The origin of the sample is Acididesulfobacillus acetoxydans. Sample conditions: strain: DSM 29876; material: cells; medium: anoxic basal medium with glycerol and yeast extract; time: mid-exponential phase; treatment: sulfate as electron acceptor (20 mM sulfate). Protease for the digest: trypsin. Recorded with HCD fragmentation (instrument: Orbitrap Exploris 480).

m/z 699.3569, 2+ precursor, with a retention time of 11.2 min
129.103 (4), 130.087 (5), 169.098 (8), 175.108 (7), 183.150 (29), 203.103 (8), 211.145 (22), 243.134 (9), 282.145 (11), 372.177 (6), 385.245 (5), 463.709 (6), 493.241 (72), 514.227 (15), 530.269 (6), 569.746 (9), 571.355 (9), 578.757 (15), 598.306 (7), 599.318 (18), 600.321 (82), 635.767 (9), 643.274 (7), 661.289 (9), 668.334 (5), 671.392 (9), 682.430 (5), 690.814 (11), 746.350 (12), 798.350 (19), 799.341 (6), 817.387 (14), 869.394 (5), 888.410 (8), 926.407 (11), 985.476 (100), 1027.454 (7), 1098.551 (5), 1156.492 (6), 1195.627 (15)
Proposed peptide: TTPLPAASEGGSGPR, very strong, 99%
Elemental formula: C58H96N18O22
Precursor mass error: +3.3 ppm
Matched intensity: 53%
Observed mass: 1396.699 Da
Stretches of unproven order: S8-E9, G10-R15
Peak assignments: y(6)+ 530.27 | y(8)+ 746.35 | y(9)+ 817.39 | y(10)+ 888.41 | y(11)+ 985.48 | y(11)++ 493.24 | y(12)+ 1098.55 | y(13)+ 1195.63 | y(13)++ 598.31 | b(2)+ 203.10 | b(3)-H2O+ 282.15 | a(2)+ 175.11 | internal PA 169.10 | internal PL-CO 183.15 | internal PL 211.15